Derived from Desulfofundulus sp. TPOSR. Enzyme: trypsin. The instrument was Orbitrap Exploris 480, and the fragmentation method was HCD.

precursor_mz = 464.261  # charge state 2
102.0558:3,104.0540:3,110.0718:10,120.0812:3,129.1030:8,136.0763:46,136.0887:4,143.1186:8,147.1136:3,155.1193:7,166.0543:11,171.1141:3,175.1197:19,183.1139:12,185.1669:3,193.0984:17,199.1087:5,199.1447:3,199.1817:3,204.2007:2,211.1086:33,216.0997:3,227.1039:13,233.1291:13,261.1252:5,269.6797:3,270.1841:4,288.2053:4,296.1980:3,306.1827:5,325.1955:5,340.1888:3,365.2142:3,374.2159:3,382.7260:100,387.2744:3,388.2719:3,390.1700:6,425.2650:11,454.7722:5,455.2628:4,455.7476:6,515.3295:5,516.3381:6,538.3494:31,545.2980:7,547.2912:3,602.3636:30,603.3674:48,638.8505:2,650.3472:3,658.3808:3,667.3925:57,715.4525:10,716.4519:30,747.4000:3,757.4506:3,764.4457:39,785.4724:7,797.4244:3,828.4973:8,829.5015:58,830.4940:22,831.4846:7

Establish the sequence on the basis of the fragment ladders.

The precursor m/z of 464.261 at charge 2+ translates to a neutral mass of 926.507 Da.

The y series is read from the C-terminus and starts from water plus a proton (19.018):
y1 175.1197: +156.1019 = R
y2 288.2053: +113.0856 = L/I
y3 425.2650: +137.0597 = H
y4 538.3494: +113.0844 = L/I
y5 667.3925: +129.0431 = E
y6 764.4457: +97.0532 = P
MH+ exceeds the last y ion by 163.07, corresponding to Y

Starting from a proton (1.007), the b series reads from the N-terminus:
b2 261.1252: +260.1179 = a mass that would fit L/I + M(+15.99), or P + Y
b3 390.1700: +129.0448 = E

Matched peptide: YPELHLR. Calculated mass: 926.497 Da. The steps do not tell L from I, so the letters chosen there are not shown by the ladders.

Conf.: 99%
Labelled peaks:
immonium E: 102.06
immonium H: 110.07
immonium Y: 136.08
y1+: 175.12
internal PE-CO: 199.11
internal PE: 227.10
a2+: 233.13
b2+: 261.13
y4++: 269.68
y2+: 288.21
y5-H2O++: 325.20
internal PEL: 340.19
y6-NH3++: 374.22
y6++: 382.73
b3+: 390.17
y3+: 425.27
prec-NH3++: 455.75
y4+: 538.35
y5+: 667.39
y6+: 764.45